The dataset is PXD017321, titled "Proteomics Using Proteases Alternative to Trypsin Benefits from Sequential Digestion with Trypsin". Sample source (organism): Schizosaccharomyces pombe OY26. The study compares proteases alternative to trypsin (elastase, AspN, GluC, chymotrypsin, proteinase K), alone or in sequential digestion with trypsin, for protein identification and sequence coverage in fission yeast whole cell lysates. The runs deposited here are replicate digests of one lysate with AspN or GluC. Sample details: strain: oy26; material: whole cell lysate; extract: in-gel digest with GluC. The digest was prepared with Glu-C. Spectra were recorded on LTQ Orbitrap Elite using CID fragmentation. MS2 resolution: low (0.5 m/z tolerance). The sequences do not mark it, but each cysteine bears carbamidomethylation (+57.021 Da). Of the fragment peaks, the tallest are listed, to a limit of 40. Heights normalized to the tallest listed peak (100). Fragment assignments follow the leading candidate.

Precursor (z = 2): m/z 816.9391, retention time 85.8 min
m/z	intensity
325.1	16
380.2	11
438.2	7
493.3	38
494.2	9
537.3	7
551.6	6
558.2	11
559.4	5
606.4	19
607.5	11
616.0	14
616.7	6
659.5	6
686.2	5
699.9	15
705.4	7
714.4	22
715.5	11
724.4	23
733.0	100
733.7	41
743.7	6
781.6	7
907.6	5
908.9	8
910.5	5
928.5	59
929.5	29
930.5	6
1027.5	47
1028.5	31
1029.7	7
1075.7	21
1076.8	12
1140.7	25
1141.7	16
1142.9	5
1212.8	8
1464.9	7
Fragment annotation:
y5: 558.2
y6 +R: 714.4
y8 +LT: 928.5
y9 +V: 1027.5
y10 +L: 1140.7
y13 +PNL: 1464.9
y13++: 733.0
b4: 380.2
b5 +L: 493.3
b6 +L: 606.4
b7 +V: 705.4
b10 +LTR: 1075.7
b11 +H: 1212.8
b13++ +GE: 699.9
b14++ +S: 743.7
y8-H2O: 910.5
y13-H2O++ or y13-NH3++: 724.4
b5 isotope: 494.2
y6 isotope: 715.5
y8 isotope: 929.5
y9 isotope: 1028.5
b10 isotope: 1076.8
y10 isotope: 1141.7
Proposed peptide: [+26.0157]-AAPNLLVLTRHGESE
Posterior probability: 85%
Modifications: an acetaldehyde adduct on the N-terminus | Calculated mass: 1631.8631 Da | Precursor mass error: +0.3 ppm | Share of listed intensity explained: 77% | Bonds covered: 10 of 14 | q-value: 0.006 | Protein's organism: Schizosaccharomyces pombe | Neutral mass: 1631.864 Da | Residues whose order the peaks leave open: A1-A2, P3-N4, L8-T9, G12-E13